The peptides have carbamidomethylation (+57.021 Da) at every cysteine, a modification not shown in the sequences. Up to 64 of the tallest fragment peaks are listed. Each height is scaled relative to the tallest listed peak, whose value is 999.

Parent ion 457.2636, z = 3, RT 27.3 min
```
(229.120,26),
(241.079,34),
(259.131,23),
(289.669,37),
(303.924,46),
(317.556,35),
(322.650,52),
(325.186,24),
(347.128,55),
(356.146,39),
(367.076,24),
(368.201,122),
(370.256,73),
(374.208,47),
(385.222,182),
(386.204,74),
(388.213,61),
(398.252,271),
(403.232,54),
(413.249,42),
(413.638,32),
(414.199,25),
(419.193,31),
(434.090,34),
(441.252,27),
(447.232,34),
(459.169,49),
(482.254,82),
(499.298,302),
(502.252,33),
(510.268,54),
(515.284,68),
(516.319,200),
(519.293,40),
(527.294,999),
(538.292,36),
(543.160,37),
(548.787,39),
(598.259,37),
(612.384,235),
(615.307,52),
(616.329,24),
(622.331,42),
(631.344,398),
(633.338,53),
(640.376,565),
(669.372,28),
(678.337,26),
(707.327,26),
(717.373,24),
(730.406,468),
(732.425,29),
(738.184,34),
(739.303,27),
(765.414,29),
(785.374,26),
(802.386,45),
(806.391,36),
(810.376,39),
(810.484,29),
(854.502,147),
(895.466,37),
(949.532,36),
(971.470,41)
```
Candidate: RLQEIVDLQQK (confident, 99%)
Mods: none
Elemental formula: C59H104N18O19
Calculated monoisotopic mass: 1368.7725 Da
Mass error: -2.6 ppm
Intensity explained: 66%
Backbone bonds with an ion: 6 of 10
Species: Flavobacterium johnsoniae
Neutral mass: 1368.769 Da
Matched peaks:
```
(229.120,26) = DL internal,
(241.079,34) = ?,
(259.131,23) = ?,
(289.669,37) = ?,
(303.924,46) = ?,
(317.556,35) = ?,
(322.650,52) = ?,
(325.186,24) = ?,
(347.128,55) = ?,
(356.146,39) = ?,
(367.076,24) = ?,
(368.201,122) = ?,
(370.256,73) = a3,
(374.208,47) = ?,
(385.222,182) = y3-H2O,
(386.204,74) = y3-NH3,
(388.213,61) = ?,
(398.252,271) = b3,
(403.232,54) = y3,
(413.249,42) = y7-H2O++,
(413.638,32) = ?,
(414.199,25) = ?,
(419.193,31) = ?,
(434.090,34) = ?,
(441.252,27) = ?,
(447.232,34) = ?,
(459.169,49) = ?,
(482.254,82) = ?,
(499.298,302) = a4,
(502.252,33) = ?,
(510.268,54) = b4-NH3,
(515.284,68) = ?,
(516.319,200) = y4,
(519.293,40) = ?,
(527.294,999) = b4,
(538.292,36) = ?,
(543.160,37) = ?,
(548.787,39) = ?,
(598.259,37) = ?,
(612.384,235) = a5,
(615.307,52) = ?,
(616.329,24) = ?,
(622.331,42) = ?,
(631.344,398) = y5,
(633.338,53) = ?,
(640.376,565) = b5,
(669.372,28) = ?,
(678.337,26) = ?,
(707.327,26) = ?,
(717.373,24) = ?,
(730.406,468) = y6,
(732.425,29) = ?,
(738.184,34) = ?,
(739.303,27) = ?,
(765.414,29) = ?,
(785.374,26) = ?,
(802.386,45) = ?,
(806.391,36) = ?,
(810.376,39) = ?,
(810.484,29) = ?,
(854.502,147) = ?,
(895.466,37) = ?,
(949.532,36) = ?,
(971.470,41) = ?
```

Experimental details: Species: Flavobacterium johnsoniae. Enzymatic digestion was performed using trypsin. MS used: timsTOF Pro.